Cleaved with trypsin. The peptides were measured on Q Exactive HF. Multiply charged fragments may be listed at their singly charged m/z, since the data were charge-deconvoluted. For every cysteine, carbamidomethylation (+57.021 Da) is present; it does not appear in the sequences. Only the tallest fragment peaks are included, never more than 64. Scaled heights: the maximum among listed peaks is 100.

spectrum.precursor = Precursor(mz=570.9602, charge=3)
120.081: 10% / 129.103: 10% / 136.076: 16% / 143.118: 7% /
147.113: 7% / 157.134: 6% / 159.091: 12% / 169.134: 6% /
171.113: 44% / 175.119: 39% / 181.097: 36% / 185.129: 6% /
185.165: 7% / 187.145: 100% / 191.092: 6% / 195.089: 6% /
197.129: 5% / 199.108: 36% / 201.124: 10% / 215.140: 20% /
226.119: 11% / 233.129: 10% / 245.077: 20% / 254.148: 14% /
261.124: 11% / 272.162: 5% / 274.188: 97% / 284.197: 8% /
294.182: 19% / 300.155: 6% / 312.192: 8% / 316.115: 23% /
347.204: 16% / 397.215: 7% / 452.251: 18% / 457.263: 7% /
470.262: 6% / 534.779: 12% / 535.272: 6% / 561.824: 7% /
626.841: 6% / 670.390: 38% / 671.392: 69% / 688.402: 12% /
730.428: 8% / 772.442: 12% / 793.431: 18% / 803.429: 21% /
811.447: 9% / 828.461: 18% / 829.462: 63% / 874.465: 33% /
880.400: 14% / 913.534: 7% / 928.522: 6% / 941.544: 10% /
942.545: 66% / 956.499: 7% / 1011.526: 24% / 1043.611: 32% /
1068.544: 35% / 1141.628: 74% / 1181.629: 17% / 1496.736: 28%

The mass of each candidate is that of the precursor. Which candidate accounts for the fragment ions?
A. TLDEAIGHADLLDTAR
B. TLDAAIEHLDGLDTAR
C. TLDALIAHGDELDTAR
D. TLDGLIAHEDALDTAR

Candidate A: TLDEAIGHADLLDTAR.

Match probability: 0.99
Annotation: 175.12 y1, 187.15 a2, 197.13 b2-H2O, 215.14 b2, 300.16 internal ADL, 316.12 internal DEA, 347.20 y3, 534.78 y10++, 626.84 y12++, 670.39 y6-H2O, 688.40 y6, 803.43 y7, 874.47 y8, 1011.53 y9, 1068.54 y10, 1181.63 y11, 1496.74 y14